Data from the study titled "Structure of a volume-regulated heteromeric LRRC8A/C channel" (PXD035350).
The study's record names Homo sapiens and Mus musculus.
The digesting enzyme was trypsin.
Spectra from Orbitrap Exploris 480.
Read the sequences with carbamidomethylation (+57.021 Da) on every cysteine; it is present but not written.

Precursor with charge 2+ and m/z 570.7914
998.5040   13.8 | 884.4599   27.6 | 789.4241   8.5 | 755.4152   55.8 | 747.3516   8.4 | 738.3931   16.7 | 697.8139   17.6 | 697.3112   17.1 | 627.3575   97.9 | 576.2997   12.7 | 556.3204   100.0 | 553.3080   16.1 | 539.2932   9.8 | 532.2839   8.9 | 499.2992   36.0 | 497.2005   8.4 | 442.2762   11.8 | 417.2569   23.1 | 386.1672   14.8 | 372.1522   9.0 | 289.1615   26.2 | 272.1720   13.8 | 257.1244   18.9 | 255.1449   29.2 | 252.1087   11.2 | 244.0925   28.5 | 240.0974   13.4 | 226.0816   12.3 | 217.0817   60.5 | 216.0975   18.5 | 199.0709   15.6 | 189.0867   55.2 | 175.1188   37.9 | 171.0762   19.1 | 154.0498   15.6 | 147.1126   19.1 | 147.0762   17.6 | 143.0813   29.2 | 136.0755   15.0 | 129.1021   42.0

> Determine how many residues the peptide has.
The peptide is 11 residues long.

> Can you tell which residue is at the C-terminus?
R (arginine).

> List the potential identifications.
AANEQAGPINR - high

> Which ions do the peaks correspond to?
556.3204 is y5, 627.3575 is y6, 755.4152 is y7, 175.1188 is y1, 499.2992 is y4, 143.0813 is b2, 244.0925 is int NE, 884.4599 is y8, 289.1615 is y2, 257.1244 is b3, 216.0975 is int NE-CO, 738.3931 is y7-NH3, 386.1672 is b4, 998.5040 is y9, 240.0974 is b3-NH3, 226.0816 is int NE-H2O, 539.2932 is y5-NH3, 372.1522 is int NEQ, 497.2005 is b5-NH3

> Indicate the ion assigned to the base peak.
m/z 556.3204 = y5; the last 5 residues (GPINR), charge 1+.

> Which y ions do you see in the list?
y1, y2, y4, y5, y6, y7, y8 and y9.